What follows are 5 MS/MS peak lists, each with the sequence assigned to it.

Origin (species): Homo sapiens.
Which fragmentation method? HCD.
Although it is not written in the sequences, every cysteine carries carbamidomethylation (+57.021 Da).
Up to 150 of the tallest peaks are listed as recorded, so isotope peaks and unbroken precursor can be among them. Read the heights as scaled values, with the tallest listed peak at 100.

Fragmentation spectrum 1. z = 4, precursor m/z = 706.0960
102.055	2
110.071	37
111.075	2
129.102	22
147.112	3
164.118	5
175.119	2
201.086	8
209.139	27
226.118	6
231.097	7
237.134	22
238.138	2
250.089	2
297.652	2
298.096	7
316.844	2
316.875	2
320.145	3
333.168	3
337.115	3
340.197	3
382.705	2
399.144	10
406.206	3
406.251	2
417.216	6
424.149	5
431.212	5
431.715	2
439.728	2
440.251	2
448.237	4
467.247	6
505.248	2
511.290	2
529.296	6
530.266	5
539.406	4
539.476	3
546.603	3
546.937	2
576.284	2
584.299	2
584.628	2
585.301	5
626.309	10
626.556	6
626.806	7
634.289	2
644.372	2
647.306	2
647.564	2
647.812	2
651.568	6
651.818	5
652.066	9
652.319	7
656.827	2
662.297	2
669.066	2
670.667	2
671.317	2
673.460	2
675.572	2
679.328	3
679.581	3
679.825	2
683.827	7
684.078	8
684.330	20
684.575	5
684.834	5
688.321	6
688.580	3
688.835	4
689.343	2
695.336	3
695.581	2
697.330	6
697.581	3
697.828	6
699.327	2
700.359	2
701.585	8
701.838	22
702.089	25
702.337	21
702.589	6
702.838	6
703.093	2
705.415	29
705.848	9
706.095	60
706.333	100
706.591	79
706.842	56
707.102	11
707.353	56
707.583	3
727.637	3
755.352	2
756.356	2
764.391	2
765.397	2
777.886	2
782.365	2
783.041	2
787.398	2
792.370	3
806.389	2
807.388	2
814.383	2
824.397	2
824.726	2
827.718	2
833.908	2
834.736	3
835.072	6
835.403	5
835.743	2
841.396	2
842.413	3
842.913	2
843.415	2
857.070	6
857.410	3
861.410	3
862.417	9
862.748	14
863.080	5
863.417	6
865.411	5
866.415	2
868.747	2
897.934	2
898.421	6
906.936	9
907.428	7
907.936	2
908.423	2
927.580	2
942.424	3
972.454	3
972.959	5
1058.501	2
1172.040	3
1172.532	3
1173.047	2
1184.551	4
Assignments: y3 = 320.145; y4 = 448.237; y5 = 585.301; y8 = 942.424; y10 = 1184.551; y11^2 = 656.827; y13^2 = 777.886; y14^2 = 842.413; y15^2 = 906.936; y16^2 = 972.454; y20^2 = 1172.040; y21^3 = 824.397; y22^3 = 862.417; b2 = 237.134; b5^2 = 297.652; b7 = 764.391; b7^2 = 382.705; b8^2 = 439.728; b9^2 = 505.248; b11^2 = 634.289; b13^2 = 755.352; b14^3 = 546.603; b15^3 = 584.299; b21^3 = 834.736; y2-18 = 201.086; y4-17 = 431.212; y14-17^2 = 833.908; y15-18^2 = 897.934; y15-17^2 = 898.421; b3-18 = 333.168; b5-18 = 576.284; b8-17 = 861.410; a2 = 209.139; parent-18^4 = 701.585; parent-17^4 = 701.838; parent^4 = 706.095; internal TE = 231.097; immonium E = 102.055; immonium H = 110.071; immonium H M+1 = 111.075; b2 M+1 = 238.138; b14^3 M+1 = 546.937; parent-17^4 M+1 = 702.089; parent-17^4 M+2 = 702.337; parent-17^4 M+3 = 702.589; b7 M+1 = 765.397; y21^3 M+1 = 824.726; b21^3 M+1 = 835.072; b21^3 M+2 = 835.403; b21^3 M+3 = 835.743; y14^2 M+1 = 842.913; y14^2 M+2 = 843.415; y22^3 M+1 = 862.748; y22^3 M+2 = 863.080; y22^3 M+3 = 863.417; y16^2 M+1 = 972.959; y20^2 M+1 = 1172.532
Likeliest peptide: HVNKDLGNMEENKKLEENNHKTEA
How sure: very strong
Not ruled out: n/a

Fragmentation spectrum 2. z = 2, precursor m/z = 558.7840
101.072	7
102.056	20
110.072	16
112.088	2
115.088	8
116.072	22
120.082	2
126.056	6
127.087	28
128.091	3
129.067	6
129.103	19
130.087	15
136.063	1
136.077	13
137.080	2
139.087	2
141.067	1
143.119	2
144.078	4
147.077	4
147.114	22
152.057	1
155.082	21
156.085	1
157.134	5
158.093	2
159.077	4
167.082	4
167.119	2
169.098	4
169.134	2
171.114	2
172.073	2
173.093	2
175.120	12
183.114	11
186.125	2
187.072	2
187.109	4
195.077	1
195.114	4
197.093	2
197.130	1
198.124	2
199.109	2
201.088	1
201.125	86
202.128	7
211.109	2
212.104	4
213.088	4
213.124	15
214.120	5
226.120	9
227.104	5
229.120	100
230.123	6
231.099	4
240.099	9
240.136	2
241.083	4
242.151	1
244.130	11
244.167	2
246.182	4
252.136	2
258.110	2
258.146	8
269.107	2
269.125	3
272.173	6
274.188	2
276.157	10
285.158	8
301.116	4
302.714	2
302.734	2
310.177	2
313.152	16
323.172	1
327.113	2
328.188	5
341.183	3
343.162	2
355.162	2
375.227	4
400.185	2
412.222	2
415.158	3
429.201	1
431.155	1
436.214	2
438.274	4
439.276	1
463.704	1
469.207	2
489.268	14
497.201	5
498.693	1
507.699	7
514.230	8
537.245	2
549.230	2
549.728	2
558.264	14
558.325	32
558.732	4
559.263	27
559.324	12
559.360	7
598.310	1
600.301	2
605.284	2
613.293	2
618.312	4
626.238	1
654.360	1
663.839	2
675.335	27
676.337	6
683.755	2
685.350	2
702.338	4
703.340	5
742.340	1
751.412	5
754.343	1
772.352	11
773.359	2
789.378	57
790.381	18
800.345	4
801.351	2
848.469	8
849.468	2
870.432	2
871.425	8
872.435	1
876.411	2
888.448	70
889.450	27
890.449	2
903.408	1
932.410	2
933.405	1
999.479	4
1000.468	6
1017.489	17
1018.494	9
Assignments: y1 = 147.114; y2 = 276.157; y3 = 375.227; y4 = 489.268; y5 = 618.312; y6 = 675.335; y7 = 789.378; y8 = 888.448; y9 = 1017.489; b2 = 229.120; b3 = 328.188; b7 = 742.340; y1-18 = 129.103; y1-17 = 130.087; y2-18 = 258.146; y5-18 = 600.301; y7-17 = 772.352; y8-18 = 870.432; y8-17 = 871.425; y8-17^2 = 436.214; y9-18 = 999.479; y9-17 = 1000.468; b2-18 = 211.109; b3-18 = 310.177; a2 = 201.125; internal NG-28 = 144.078; internal GE-28 = 159.077; internal NG = 172.073; internal VN-28 = 186.125; internal GE = 187.072; internal VN = 214.120; internal NGE = 301.116; internal EVN = 343.162; internal EVNG = 400.185; internal NGEN = 415.158; immonium E = 102.056; a2 M+1 = 202.128; b2 M+1 = 230.123; y6 M+1 = 676.337; y7-17 M+1 = 773.359; y7 M+1 = 790.381; y8-17 M+1 = 872.435; y8 M+1 = 889.450; y8 M+2 = 890.449; y9 M+1 = 1018.494
Likeliest peptide: VEVNGENVEK
How sure: very strong
Not ruled out: n/a

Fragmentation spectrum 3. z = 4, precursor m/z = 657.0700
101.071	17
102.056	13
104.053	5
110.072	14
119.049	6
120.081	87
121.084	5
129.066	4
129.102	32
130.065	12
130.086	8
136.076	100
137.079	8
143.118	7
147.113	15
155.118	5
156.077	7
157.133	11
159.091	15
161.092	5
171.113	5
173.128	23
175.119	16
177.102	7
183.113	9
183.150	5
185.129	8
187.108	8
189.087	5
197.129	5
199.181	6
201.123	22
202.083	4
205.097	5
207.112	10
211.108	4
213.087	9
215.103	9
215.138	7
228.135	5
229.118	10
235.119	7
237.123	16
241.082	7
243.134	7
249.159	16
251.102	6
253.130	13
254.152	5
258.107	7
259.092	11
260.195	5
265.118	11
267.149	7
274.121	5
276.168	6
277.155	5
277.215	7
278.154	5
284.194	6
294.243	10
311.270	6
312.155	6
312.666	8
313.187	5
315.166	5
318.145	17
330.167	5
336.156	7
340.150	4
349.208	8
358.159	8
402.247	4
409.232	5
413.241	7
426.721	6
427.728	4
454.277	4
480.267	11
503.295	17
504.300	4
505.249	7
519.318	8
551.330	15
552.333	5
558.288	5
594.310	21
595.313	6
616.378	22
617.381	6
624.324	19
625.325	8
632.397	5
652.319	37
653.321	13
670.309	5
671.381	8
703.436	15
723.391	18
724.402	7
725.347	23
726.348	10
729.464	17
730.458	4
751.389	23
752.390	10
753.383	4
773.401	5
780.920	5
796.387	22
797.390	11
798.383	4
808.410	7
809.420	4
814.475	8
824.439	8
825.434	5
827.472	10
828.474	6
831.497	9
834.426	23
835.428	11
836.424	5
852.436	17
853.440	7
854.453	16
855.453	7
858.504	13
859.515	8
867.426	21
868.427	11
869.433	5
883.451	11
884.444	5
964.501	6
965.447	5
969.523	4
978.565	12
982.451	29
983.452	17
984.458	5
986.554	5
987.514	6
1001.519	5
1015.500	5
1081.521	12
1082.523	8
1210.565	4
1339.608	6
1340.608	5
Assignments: y1 = 156.077; y2 = 253.130; y3 = 409.232; y4 = 480.267; y5 = 594.310; y6 = 725.347; y7 = 796.387; y8 = 867.426; y9 = 982.451; y10 = 1081.521; y11 = 1210.565; y12 = 1339.608; y12^2 = 670.309; b5 = 505.249; b6 = 652.319; b7 = 751.389; b8 = 852.436; b8^2 = 426.721; b9 = 1015.500; y2-18 = 235.119; b8-18 = 834.426; a6 = 624.324; a7 = 723.391; a8 = 824.439; internal VT-28 = 173.128; internal GF-28 = 177.102; internal VT-18 = 183.113; internal VD-28 = 187.108; internal VT = 201.123; internal GF = 205.097; internal VE-18 = 211.108; internal VD = 215.103; internal VE = 229.118; internal TY-28 = 237.123; internal EE-18 = 241.082; internal DAA = 258.107; internal EE = 259.092; internal TY = 265.118; internal AAM = 274.121; internal TVE-18 = 312.155; internal TYA-18 = 318.145; internal TVE = 330.167; internal TYA = 336.156; internal VEE-18 = 340.150; internal VEE = 358.159; immonium E = 102.056; immonium M = 104.053; immonium H = 110.072; immonium F = 120.081; immonium Y = 136.076; immonium F M+1 = 121.084; immonium Y M+1 = 137.079; y5 M+1 = 595.313; a6 M+1 = 625.325; b6 M+1 = 653.321; y6 M+1 = 726.348; b7 M+1 = 752.390; y7 M+1 = 797.390; b8-18 M+1 = 835.428; b8-18 M+2 = 836.424; b8 M+1 = 853.440; y8 M+1 = 868.427; y8 M+2 = 869.433; y9 M+1 = 983.452; y9 M+2 = 984.458; y10 M+1 = 1082.523; y12 M+1 = 1340.608
Likeliest peptide: SRGFGFVTYATVEEVDAAMNARPH
How sure: very strong
Not ruled out: n/a

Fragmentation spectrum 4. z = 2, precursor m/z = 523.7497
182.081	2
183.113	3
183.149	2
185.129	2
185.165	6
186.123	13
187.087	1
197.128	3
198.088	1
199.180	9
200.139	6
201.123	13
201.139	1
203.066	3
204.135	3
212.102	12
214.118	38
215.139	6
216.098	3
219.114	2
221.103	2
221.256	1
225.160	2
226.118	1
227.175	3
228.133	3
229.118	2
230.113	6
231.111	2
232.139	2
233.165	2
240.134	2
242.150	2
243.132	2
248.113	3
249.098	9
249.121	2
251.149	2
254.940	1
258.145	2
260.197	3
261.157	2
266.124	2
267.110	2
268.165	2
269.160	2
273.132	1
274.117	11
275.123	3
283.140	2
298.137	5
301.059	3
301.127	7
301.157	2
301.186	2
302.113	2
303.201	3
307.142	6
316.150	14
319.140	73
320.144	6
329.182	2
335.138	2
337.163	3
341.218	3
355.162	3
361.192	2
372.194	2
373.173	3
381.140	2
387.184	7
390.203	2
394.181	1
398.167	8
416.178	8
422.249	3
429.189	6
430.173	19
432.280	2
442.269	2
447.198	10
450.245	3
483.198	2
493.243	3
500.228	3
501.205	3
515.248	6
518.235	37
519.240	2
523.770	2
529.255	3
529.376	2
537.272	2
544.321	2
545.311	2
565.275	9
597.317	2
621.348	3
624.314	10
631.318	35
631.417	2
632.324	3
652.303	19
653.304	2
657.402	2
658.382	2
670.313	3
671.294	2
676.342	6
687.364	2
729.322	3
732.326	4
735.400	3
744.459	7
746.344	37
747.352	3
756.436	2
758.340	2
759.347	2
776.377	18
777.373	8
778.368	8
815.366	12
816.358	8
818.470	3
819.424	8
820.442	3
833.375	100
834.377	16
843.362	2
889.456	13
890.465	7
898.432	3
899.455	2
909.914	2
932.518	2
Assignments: y1 = 182.081; y2 = 319.140; y3 = 447.198; y4 = 518.235; y5 = 631.318; y6 = 746.344; y7 = 833.375; b2 = 214.118; b4 = 416.178; b5 = 529.255; y2-18 = 301.127; y3-18 = 429.189; y3-17 = 430.173; y4-18 = 500.228; y4-17 = 501.205; y6-17 = 729.322; y7-18 = 815.366; y7-17 = 816.358; b3-18 = 283.140; b4-18 = 398.167; a2 = 186.123; internal IS-18 = 183.113; internal LA = 185.129; internal IS = 201.123; internal SD = 203.066; internal DL = 229.118; internal QH = 266.124; internal ISD-18 = 298.137; internal ISD = 316.150; internal AQH = 337.163; internal SDLA = 387.184; internal LAQH = 450.245; y2 M+1 = 320.144; y4 M+1 = 519.240; y5 M+1 = 632.324; y6 M+1 = 747.352; y7 M+1 = 834.377
Likeliest peptide: [Carbamyl]-GISDLAQHY
How sure: very strong
Not ruled out: n/a

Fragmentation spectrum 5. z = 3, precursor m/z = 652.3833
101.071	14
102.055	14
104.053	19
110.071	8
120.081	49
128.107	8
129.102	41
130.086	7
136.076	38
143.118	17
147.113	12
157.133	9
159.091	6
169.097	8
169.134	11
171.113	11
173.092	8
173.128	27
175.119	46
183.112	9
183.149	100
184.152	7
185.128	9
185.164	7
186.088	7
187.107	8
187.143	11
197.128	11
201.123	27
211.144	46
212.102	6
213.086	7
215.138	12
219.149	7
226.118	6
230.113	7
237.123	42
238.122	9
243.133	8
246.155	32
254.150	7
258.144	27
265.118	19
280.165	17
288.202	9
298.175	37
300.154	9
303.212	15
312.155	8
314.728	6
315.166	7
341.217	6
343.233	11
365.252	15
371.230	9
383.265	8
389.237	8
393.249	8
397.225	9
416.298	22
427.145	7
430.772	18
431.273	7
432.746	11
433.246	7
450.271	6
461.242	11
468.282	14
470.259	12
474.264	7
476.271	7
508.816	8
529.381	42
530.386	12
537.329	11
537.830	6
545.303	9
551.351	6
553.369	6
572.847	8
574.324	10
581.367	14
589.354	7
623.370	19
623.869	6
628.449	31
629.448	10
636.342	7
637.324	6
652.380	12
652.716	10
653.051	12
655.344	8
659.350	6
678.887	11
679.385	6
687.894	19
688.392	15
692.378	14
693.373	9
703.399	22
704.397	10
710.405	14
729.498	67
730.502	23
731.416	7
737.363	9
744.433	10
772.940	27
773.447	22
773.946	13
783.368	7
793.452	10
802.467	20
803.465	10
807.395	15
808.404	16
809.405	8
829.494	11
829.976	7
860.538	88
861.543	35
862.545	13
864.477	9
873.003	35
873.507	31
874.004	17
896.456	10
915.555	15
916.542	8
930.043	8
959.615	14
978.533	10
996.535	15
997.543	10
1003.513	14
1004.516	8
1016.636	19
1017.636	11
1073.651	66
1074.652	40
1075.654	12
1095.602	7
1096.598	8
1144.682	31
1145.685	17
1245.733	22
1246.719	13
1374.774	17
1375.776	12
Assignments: y1 = 175.119; y2 = 303.212; y3 = 416.298; y4 = 529.381; y5 = 628.449; y5^2 = 314.728; y6 = 729.498; y6^2 = 365.252; y7 = 860.538; y7^2 = 430.772; y8 = 959.615; y9 = 1016.636; y9^2 = 508.816; y10 = 1073.651; y10^2 = 537.329; y11 = 1144.682; y11^2 = 572.847; y12 = 1245.733; y12^2 = 623.370; y13 = 1374.774; y13^2 = 687.894; y14^2 = 744.433; y15^2 = 772.940; y16^2 = 829.494; y17^2 = 873.003; b2 = 211.144; b3 = 298.175; b5 = 468.282; b6 = 581.367; b7 = 710.405; b11 = 996.535; b12 = 1095.602; y13-18^2 = 678.887; b3-18 = 280.165; b4-18 = 393.249; b5-18 = 450.271; b9-18 = 864.477; b11-18 = 978.533; a2 = 183.149; a6 = 553.369; parent^3 = 652.380; internal LG-28 = 143.118; internal LG = 171.113; internal TA = 173.092; internal LS-28 = 173.128; internal LS-18 = 183.112; internal AGG = 186.088; internal LS = 201.123; internal TAG-18 = 212.102; internal IE-28 = 215.138; internal TAG = 230.113; internal IE = 243.133; internal SLG = 258.144; internal GIE = 300.154; internal LSLG = 371.230; immonium E = 102.055; immonium M = 104.053; a2 M+1 = 184.152; y7^2 M+1 = 431.273; y4 M+1 = 530.386; y10^2 M+1 = 537.830; y12^2 M+1 = 623.869; y5 M+1 = 629.448; parent^3 M+1 = 652.716; parent^3 M+2 = 653.051; y13-18^2 M+1 = 679.385; y13^2 M+1 = 688.392; y6 M+1 = 730.502; y15^2 M+1 = 773.447; y15^2 M+2 = 773.946; y7 M+1 = 861.543; y7 M+2 = 862.545; y17^2 M+1 = 873.507; y17^2 M+2 = 874.004; b11 M+1 = 997.543; y9 M+1 = 1017.636; y10 M+1 = 1074.652; y10 M+2 = 1075.654; b12 M+1 = 1096.598; y11 M+1 = 1145.685; y13 M+1 = 1375.776
Likeliest peptide: PLSLGIETAGGVMTVLIKR
How sure: very strong
Not ruled out: n/a